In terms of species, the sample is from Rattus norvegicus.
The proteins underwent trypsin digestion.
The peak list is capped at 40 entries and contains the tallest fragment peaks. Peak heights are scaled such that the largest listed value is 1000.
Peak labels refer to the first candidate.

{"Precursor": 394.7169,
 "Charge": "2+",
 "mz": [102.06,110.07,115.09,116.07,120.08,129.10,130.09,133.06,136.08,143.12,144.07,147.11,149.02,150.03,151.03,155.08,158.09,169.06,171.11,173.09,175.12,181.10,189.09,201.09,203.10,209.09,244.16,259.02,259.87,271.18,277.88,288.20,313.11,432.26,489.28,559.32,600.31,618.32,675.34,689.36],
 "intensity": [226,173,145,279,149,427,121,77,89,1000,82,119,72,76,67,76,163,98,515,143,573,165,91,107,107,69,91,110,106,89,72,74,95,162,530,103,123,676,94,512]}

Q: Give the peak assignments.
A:
175.12 → y1
288.20 → y2
432.26 → y4
489.28 → y5
618.32 → y6
689.36 → y7
171.11 → b2
158.09 → y1-NH3
271.18 → y2-NH3
600.31 → y6-H2O
143.12 → a2
173.09 → internal-AE-CO
201.09 → internal-AE
102.06 → E immonium

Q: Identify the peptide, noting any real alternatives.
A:
  VAEGGSLR | 99%